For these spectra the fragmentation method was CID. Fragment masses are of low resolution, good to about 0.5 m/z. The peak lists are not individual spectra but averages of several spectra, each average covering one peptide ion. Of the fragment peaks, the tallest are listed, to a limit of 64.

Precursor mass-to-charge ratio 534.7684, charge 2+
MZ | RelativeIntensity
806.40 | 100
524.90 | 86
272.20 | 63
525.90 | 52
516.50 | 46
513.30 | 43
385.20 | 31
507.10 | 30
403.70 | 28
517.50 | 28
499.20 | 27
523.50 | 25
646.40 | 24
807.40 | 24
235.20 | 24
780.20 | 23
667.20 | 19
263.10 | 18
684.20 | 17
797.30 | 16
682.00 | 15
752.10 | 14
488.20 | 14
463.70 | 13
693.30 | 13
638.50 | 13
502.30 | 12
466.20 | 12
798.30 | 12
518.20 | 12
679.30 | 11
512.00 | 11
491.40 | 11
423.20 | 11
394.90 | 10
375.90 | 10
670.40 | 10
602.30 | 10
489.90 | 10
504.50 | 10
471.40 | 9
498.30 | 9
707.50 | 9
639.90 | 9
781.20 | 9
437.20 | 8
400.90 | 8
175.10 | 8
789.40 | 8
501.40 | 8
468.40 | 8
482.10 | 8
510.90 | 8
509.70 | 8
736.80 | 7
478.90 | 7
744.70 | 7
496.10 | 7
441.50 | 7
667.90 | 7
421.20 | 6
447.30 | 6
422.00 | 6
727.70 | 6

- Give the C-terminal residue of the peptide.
  R, arginine.

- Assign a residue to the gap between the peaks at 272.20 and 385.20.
  The gap equals 113.00 and corresponds to leucine or isoleucine (L/I), which has a residue mass of 113.08.

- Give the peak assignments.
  [(175.10, "y1"), (272.20, "y2"), (385.20, "y3"), (646.40, "y5"), (806.40, "y6"), (403.70, "y6^2"), (263.10, "b2"), (423.20, "b3"), (684.20, "b5"), (797.30, "b6"), (667.20, "b5-NH3"), (235.20, "a2"), (807.40, "y6 isotope")]

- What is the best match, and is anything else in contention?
  YVC[Carbamidomethyl]NFLPR
Confidence: almost certain

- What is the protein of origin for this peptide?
  DNA replication licensing factor mcm6 (mcm6, P49731), residues 488 to 495.

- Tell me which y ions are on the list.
  y1, y2, y3, y5 and y6.